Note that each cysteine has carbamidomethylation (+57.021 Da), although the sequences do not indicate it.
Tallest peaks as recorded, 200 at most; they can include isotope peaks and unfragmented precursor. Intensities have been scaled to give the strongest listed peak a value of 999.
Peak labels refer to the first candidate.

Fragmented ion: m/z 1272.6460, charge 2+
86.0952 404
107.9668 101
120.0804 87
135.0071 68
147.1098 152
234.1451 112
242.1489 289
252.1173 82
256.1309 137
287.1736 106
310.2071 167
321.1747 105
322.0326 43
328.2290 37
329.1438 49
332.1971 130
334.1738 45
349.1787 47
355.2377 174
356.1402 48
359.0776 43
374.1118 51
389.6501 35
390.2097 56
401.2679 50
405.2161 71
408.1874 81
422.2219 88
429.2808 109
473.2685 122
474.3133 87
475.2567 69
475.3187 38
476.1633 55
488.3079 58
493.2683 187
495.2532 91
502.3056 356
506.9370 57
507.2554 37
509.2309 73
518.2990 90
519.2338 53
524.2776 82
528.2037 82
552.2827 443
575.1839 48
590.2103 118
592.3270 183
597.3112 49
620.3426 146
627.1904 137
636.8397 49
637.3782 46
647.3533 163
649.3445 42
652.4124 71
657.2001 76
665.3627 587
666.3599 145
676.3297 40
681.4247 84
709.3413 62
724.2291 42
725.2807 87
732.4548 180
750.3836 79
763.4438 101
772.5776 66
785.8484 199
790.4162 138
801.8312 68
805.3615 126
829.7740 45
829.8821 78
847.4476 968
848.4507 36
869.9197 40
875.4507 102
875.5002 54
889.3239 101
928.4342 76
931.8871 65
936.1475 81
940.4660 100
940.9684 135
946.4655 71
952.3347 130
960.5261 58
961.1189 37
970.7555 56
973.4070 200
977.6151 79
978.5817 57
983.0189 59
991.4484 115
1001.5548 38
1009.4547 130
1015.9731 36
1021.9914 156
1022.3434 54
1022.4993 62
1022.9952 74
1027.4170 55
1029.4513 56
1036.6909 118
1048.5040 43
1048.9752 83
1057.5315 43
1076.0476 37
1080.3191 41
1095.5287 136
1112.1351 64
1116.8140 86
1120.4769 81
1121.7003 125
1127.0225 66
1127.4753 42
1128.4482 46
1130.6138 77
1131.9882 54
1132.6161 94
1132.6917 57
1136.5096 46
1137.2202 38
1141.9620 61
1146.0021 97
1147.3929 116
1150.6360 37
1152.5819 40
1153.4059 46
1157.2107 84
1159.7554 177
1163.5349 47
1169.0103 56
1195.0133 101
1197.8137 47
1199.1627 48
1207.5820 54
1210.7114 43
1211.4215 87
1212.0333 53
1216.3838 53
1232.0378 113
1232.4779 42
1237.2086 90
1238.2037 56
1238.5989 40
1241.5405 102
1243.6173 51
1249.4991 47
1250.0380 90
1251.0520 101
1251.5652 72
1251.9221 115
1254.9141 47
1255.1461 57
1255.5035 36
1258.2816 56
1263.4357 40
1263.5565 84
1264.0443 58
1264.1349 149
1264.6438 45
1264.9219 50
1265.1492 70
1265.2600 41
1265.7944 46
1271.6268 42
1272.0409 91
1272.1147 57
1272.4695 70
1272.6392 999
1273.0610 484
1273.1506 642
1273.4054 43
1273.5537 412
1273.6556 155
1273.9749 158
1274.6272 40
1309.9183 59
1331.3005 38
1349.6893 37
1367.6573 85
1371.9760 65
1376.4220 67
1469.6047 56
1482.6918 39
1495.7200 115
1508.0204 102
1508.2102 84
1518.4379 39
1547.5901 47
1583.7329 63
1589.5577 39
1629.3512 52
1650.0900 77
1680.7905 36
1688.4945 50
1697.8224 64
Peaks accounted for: 86.0952 (imm. L/I) | 120.0804 (imm. F) | 147.1098 (y_1) | 234.1451 (y_2) | 242.1489 (b_3) | 321.1747 (y_3) | 332.1971 (int(ALF)) | 355.2377 (b_4) | 408.1874 (int(FYP)) | 422.2219 (y_4) | 475.2567 (y_5-H2O) | 502.3056 (b_5) | 592.3270 (y_6) | 647.3533 (b_6-H2O) | 649.3445 (y_7) | 665.3627 (b_6) | 666.3599 (b_6 isotope) | 750.3836 (y_8) | 847.4476 (y_9) | 848.4507 (y_9 isotope) | 875.5002 (b_8) | 940.4660 (y_18(2+)) | 940.9684 (y_18(2+) isotope) | 960.5261 (y_10) | 1021.9914 (y_19(2+)) | 1022.4993 (y_19(2+) isotope) | 1022.9952 (y_19(2+) 2nd isotope) | 1057.5315 (y_11-H2O) | 1095.5287 (y_20(2+)) | 1264.1349 (precursor-NH3(2+)) | 1264.6438 (precursor-NH3(2+) isotope) | 1265.1492 (precursor-NH3(2+) 2nd isotope) | 1272.6392 (precursor(2+)) | 1273.1506 (precursor(2+) isotope) | 1273.6556 (precursor(2+) 2nd isotope) | 1367.6573 (y_13) | 1495.7200 (y_14) | 1680.7905 (b_15-NH3) | 1697.8224 (b_15)
Plausible peptides:
1. GIALFYPLSSQEYDLPTGVATSSK, very high, 99%
Elemental formula: C116H178N26O38 | Share of listed intensity explained: 37% | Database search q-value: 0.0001 | Protein: Membrane protein (HFX_0681, I3R2E4) | Organism: Haloferax mediterranei | Observed mass: 2543.277 Da | Stretches of unproven order: G1-A3, P7-L8, E12-D14, V19-A20

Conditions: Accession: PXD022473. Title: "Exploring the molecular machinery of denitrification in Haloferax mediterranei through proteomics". The sample derives from Haloferax mediterranei ATCC 33500. Sample details: strain: R-4 (ATCC 33500); material: membrane fraction (detergent micelles); genotype: wild type; treatment: anaerobic with 50 mM nitrate (denitrifying); time: 6 days anaerobic incubation; medium: 20% salt water with 0.5% yeast extract; extract: Triton X-100 solubilised membrane proteins; method: reversed-phase peptide LC, positive ESI QTOF, Auto MS/MS. Cleavage enzyme: trypsin. Spectra were acquired by CID fragmentation.